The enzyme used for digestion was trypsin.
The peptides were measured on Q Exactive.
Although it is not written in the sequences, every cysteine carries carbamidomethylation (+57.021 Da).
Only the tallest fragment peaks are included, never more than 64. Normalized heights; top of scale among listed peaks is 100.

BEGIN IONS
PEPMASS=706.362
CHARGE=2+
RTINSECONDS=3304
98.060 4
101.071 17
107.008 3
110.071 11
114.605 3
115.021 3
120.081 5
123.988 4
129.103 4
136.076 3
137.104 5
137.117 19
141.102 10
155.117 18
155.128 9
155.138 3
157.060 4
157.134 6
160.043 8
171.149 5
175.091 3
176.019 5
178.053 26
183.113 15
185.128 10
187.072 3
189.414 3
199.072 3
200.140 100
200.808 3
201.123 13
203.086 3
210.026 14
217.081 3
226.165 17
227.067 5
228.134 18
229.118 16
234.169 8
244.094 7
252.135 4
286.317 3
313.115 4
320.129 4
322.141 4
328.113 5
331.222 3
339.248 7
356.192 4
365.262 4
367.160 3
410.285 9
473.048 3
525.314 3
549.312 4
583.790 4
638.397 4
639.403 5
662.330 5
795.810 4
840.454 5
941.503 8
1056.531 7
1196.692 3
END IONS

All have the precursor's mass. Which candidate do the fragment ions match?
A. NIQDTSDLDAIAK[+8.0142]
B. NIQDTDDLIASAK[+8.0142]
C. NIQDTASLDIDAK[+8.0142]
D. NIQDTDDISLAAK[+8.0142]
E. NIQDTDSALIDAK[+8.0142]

A = NIQDTSDLDAIAK[+8.0142]. Compare the matched b and y ions: 11 for A, 7 for B, 7 for C, 8 for D and 8 for E.

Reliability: 99%
Peaks accounted for:
  155.13 y1+
  226.17 y2+
  339.25 y3+
  410.29 y4+
  525.31 y5+
  638.40 y6+
  840.45 y8+
  941.50 y9+
  1056.53 y10+
  228.13 b2+
  356.19 b3+
  137.12 y1-H2O+
  583.79 y11-H2O++
  200.14 a2+
  101.07 imm. Q